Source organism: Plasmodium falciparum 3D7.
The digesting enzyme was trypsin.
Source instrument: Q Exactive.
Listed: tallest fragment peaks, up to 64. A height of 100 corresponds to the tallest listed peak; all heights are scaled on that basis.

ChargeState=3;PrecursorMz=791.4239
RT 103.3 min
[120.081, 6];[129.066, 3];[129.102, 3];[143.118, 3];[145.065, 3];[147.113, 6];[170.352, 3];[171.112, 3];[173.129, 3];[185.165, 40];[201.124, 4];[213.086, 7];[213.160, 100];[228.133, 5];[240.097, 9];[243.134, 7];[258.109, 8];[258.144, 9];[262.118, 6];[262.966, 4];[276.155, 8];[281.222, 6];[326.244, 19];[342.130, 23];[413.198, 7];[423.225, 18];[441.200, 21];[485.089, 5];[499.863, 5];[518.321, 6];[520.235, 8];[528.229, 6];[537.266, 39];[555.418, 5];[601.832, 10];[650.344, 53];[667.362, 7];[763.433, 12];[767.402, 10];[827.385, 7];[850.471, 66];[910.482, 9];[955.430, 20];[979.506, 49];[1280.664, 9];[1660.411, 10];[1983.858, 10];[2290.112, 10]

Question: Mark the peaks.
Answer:
147.113 → y1
276.155 → y2
423.225 → y3
537.266 → y4
650.344 → y5
763.433 → y6
850.471 → y7
979.506 → y8
213.160 → b2
326.244 → b3
667.362 → b6
910.482 → b9
1280.664 → b12
129.102 → y1-H2O
258.144 → y2-H2O
520.235 → y4-NH3
601.832 → y10-H2O(2+)
185.165 → a2
143.118 → GL-CO internal
171.112 → GL internal
173.129 → SI-CO internal
201.124 → SI internal
213.086 → PD internal
228.133 → IN internal
240.097 → EQ-H2O internal
243.134 → LE internal
258.109 → EQ internal
262.118 → NF internal
342.130 → PDE internal
441.200 → PDEV internal
528.229 → PDEVS internal
120.081 → F immonium

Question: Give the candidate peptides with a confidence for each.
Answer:
- VLLPDEVSGLEQLESIINFEK - 0.99